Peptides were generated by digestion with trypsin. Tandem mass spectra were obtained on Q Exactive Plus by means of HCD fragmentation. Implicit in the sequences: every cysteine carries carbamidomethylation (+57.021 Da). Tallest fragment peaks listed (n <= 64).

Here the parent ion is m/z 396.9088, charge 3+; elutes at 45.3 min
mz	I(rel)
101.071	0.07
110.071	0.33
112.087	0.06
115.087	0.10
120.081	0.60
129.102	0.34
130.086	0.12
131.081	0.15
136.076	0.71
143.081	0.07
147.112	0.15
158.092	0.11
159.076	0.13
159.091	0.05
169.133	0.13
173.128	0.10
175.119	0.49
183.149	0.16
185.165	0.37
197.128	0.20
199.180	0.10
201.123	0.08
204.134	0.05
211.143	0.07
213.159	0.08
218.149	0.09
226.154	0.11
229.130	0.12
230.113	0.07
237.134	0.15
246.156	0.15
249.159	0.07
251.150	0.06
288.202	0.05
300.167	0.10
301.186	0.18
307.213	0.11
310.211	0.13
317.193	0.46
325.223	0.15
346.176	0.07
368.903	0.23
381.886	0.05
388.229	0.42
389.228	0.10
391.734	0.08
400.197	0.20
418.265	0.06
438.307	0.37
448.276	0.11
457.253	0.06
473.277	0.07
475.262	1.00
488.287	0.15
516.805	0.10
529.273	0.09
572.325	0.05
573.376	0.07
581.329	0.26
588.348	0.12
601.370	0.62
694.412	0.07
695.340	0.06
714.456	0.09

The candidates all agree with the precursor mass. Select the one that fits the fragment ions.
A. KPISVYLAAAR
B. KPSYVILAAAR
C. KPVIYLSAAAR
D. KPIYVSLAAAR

The peptide is KPVIYLSAAAR (C). For the b and y ions, the match counts are 5 for A, 5 for B, 12 for C and 8 for D.

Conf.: 99%
Labelled peaks:
y1: 175.12
y2: 246.16
y3: 317.19
y4: 388.23
y5: 475.26
y6: 588.35
b2: 226.15
b3: 325.22
b4: 438.31
b5: 601.37
b5^2: 301.19
b6: 714.46
y1-NH3: 158.09
y2-NH3: 229.13
y3-NH3: 300.17
y5-H2O: 457.25
y9-H2O^2: 473.28
b3-H2O: 307.21
b4-NH3^2: 211.14
a5: 573.38
internal AA-CO: 115.09
internal SA-CO: 131.08
internal AA: 143.08
internal SA: 159.08
internal PV-CO: 169.13
internal LS-CO: 173.13
internal VI-CO: 185.17
internal PV: 197.13
internal LS: 201.12
internal VI: 213.16
internal SAA: 230.11
internal PVI: 310.21
imm R-NH3: 112.09
imm Y: 136.08